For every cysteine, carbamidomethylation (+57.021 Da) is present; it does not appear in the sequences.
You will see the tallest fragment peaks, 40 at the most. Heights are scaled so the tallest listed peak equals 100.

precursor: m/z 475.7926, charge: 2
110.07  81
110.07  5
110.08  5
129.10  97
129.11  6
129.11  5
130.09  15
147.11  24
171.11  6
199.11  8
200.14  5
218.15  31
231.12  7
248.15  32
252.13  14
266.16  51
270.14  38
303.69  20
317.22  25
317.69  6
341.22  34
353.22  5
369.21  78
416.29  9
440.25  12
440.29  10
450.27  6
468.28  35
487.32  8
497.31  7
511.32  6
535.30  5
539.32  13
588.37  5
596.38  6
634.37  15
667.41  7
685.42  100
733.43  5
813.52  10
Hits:
1) HKPTAVVAK	99%
Molecular formula: C43H75N13O11; Error: -0.3 ppm; Matched intensity: 88%; Backbone bonds with an ion: 8 of 8; Species: Homo sapiens; Residues whose order the peaks leave open: none
Marked peaks:
147.11,y(1)
218.15,y(2)
317.22,y(3)
416.29,y(4)
487.32,y(5)
588.37,y(6)
685.42,y(7)
813.52,y(8)
266.16,b(2)
535.30,b(5)
634.37,b(6)
317.69,b(6)^2
733.43,b(7)
129.10,y(1)-18
130.09,y(1)-17
200.14,y(2)-18
667.41,y(7)-18
248.15,b(2)-18
171.11,int. AV
199.11,int. PT
252.13,int. PTA-18
270.14,int. PTA
341.22,int. AVVA
369.21,int. PTAV
468.28,int. PTAVV
539.32,int. PTAVVA
110.07,imm(H)

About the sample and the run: The analysed material came from Homo sapiens. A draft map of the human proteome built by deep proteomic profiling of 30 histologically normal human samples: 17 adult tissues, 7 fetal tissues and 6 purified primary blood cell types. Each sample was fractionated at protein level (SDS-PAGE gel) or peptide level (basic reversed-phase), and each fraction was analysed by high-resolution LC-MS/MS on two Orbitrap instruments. Sample conditions: clinical group: histologically normal; time: adult; material: testis; extract: basic reversed-phase peptide fractionation; method: basic reversed-phase fractionation, LTQ Orbitrap Elite; fraction: 02. Cleavage enzyme: trypsin. Fragmented using HCD.